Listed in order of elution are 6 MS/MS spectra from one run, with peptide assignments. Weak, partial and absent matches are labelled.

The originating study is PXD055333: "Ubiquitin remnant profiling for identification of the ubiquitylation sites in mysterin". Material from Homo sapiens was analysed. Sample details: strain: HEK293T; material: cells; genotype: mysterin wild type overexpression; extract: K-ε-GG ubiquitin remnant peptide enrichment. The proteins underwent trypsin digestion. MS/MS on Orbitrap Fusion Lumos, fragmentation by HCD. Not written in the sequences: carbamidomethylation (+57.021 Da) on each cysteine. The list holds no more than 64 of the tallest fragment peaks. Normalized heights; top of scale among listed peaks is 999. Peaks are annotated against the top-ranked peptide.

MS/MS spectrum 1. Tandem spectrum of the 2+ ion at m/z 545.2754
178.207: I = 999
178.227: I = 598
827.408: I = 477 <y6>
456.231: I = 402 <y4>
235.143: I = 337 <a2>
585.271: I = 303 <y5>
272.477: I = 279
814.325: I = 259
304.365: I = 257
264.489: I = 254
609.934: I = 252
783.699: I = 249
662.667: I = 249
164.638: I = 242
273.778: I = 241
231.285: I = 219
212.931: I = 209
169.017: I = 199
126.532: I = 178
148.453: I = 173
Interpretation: YVK[GG]ESHGR
Chance of being right: 0.90
Alternative assignments: none found
Modified residues: a diglycine remnant of ubiquitin on K3
Monoisotopic mass: 1088.5363 Da
Order taken from the database: Y1-V2, S5-R8

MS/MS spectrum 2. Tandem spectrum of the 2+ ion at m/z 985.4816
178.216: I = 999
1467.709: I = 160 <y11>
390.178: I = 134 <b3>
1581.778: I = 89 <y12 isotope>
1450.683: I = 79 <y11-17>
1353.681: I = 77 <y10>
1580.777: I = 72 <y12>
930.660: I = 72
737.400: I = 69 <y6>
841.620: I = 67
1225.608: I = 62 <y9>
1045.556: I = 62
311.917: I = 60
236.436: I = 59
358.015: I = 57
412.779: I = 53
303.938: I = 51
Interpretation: NFQLNQDK[GG]MNFSTLR
Chance of being right: 0.90
Alternative assignments: none found
Modified residues: a diglycine remnant of ubiquitin on K8
Monoisotopic mass: 1968.9476 Da
Order taken from the database: N1-Q3, D7-M9, N10-R15

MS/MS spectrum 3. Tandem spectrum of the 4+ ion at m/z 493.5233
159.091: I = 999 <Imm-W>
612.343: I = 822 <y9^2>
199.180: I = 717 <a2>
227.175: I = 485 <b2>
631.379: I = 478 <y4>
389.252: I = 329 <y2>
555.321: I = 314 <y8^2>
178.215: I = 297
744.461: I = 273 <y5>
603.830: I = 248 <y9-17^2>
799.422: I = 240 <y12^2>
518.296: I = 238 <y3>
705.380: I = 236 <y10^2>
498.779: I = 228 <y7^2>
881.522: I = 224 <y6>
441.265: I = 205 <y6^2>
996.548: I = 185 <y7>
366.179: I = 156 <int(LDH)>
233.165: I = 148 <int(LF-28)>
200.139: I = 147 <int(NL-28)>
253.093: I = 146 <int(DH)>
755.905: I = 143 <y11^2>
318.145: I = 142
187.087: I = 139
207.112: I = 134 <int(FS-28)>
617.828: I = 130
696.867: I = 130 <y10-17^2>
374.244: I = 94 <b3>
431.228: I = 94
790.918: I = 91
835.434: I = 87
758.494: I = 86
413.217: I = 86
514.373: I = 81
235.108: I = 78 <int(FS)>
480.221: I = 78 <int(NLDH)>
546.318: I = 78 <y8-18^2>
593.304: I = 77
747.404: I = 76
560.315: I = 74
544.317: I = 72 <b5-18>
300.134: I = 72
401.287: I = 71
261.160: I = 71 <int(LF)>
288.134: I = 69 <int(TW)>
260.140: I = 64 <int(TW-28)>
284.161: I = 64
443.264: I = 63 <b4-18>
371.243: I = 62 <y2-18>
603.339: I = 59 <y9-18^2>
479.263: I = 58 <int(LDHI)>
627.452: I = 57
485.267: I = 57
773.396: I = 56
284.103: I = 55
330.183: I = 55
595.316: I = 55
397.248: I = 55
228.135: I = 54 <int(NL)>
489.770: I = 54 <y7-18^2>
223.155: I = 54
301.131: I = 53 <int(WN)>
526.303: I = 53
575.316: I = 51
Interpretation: ILFSTWNLDHIIEK[GG]K
Chance of being right: 0.95
Alternative assignments: none found
Modified residues: a diglycine remnant of ubiquitin on K14
Monoisotopic mass: 1970.0625 Da
Order taken from the database: K14-K15

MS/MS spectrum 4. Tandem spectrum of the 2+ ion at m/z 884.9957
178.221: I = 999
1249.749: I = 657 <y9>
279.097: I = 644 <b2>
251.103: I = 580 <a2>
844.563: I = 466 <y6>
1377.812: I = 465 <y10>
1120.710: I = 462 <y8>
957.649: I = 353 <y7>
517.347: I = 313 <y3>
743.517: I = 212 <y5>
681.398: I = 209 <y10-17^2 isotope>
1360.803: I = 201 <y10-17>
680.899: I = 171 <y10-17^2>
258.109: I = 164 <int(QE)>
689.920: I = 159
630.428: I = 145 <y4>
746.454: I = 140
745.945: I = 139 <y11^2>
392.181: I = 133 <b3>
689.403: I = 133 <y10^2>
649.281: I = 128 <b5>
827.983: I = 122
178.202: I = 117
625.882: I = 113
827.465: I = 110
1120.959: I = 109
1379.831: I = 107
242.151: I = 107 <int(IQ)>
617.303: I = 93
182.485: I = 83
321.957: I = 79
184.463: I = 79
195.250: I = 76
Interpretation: DYIQEYLTLLKK[GG]K
Chance of being right: 0.50
Alternative assignments: DYIQEYLTLLK[GG]KK [0.40]

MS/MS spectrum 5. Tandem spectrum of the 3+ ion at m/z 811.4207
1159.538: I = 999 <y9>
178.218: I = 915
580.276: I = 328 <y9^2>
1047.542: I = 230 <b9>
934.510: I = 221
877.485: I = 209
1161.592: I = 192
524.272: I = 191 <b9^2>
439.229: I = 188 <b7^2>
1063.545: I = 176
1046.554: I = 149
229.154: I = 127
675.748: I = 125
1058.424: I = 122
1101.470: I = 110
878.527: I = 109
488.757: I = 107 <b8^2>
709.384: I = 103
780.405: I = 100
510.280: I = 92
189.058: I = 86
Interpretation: TK[GG]VSSYPVALIPGQFQEYYK
Chance of being right: 0.60
Alternative assignments: none found

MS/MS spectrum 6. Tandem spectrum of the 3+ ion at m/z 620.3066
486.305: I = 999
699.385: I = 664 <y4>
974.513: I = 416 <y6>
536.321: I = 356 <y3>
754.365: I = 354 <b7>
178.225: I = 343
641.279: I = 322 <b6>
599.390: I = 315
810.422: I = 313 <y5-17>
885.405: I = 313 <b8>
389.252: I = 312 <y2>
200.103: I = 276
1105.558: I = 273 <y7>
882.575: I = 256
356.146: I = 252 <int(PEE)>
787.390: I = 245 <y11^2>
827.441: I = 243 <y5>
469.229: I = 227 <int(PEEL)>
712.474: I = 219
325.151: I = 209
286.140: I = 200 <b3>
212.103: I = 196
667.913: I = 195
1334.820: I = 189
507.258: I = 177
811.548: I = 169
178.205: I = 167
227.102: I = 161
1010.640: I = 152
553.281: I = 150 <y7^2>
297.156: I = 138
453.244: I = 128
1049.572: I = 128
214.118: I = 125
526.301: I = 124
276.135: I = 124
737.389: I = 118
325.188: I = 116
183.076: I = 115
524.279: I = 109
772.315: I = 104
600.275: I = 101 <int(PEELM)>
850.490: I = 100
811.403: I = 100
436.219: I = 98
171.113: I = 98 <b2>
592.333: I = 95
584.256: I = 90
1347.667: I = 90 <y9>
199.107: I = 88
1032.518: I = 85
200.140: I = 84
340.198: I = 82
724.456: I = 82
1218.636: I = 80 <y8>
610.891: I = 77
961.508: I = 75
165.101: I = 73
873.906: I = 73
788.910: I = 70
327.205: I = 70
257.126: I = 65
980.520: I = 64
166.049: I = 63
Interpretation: LGDPEELMFQYFK[GG]K
Chance of being right: 0.80
Alternative assignments: LGDPEELMFQYFKK[GG] [0.15]